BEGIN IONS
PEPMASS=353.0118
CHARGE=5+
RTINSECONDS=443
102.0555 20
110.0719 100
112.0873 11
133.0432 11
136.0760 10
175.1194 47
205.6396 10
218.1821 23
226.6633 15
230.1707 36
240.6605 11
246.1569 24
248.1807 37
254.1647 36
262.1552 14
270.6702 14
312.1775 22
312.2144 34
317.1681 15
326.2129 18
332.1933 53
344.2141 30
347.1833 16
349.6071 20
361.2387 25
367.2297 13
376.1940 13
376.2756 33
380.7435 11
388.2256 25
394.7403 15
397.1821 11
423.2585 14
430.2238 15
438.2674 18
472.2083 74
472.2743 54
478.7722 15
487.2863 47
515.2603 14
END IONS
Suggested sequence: [+229.1629]-RPPAHQERPSK[+229.1629]
Probability: 90%
Modified residues: a TMT 6/10/11-plex tag on the N-terminus and a TMT 6/10/11-plex tag on K11
Chemical formula: C71[13C]8H131N23[15N]2O20
Precursor mass error: +0.8 ppm
Protein: Coiled-coil and C2 domain-containing protein 1B (Cc2d1b, Q5FVK6)
Position in protein: 231-241
Taxon: Rattus norvegicus
Observed mass: 1760.023 Da
Marked peaks: Imm-E = 102.0555, Imm-H = 110.0719, Imm-R-NH3 = 112.0873, whole tag = 230.1707, b4 2+ = 326.2129, prec-NH3 5+ = 349.6071, y1 = 376.2756, b5 2+ = 394.7403, y5 2+ = 423.2585, y6-NH3 2+ = 478.7722, y6 2+ = 487.2863

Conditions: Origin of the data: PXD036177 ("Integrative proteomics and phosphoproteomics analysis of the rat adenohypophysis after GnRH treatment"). The sample derives from Rattus norvegicus. Conditions of this sample: material: adenohypophysis; multiplexed conditions: negative control and GnRH (gonadorelin) treated. For digestion, trypsin was used. Fragment spectra were generated by HCD and measured on Q Exactive HF.